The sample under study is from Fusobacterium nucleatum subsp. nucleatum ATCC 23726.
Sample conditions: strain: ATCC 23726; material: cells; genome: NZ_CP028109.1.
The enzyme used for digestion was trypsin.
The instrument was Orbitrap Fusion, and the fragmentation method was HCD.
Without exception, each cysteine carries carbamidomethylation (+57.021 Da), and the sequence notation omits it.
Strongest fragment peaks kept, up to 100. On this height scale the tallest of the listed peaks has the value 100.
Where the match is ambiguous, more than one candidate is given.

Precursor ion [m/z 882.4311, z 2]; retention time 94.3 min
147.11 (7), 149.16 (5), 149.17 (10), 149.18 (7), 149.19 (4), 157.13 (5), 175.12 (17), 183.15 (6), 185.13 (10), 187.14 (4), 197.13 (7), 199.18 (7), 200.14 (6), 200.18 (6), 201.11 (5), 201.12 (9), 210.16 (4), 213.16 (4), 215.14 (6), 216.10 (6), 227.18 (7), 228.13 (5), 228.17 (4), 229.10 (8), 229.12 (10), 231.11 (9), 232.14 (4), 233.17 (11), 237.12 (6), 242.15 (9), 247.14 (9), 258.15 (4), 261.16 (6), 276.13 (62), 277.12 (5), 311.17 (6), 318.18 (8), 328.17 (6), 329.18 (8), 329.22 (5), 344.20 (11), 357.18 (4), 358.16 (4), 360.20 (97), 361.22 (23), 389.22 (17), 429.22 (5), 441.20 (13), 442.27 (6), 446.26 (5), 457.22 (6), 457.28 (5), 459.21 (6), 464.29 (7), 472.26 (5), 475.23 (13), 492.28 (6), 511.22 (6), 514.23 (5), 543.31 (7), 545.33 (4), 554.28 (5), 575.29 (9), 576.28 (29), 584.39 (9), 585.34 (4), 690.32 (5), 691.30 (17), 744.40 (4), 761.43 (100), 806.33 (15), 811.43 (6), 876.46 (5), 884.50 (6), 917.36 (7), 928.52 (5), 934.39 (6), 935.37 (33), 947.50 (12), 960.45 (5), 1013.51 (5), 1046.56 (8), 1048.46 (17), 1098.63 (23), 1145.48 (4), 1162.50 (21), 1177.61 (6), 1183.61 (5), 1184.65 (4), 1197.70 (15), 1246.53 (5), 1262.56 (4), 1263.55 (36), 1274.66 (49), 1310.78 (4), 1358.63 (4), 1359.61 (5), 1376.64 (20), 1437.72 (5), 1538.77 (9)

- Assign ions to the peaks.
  [(175.12, "y1"), (232.14, "y2"), (360.20, "y4"), (575.29, "y6"), (690.32, "y7"), (934.39, "y9"), (1262.56, "y12"), (276.13, "b3"), (389.22, "b4"), (457.22, "y5-NH3"), (917.36, "y9-NH3"), (1358.63, "y13-NH3"), (585.34, "b6-H2O"), (361.22, "a4"), (311.17, "internal LTN-H2O"), (318.18, "internal GFI"), (329.18, "internal LTN"), (357.18, "internal NIE"), (358.16, "internal IED"), (442.27, "internal ILTN")]

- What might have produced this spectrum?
  AGFILTNIEDDTNGAGR - 0.99

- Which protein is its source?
  Methyltransferase domain protein (HMPREF0397_1776, D5REZ1), residues 217 to 233.

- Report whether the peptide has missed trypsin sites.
  It has none.

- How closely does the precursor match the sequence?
  The deviation from the calculated m/z of 882.4316 is -0.5 ppm.

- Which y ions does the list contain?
  y1, y2, y4, y6, y7, y9 and y12.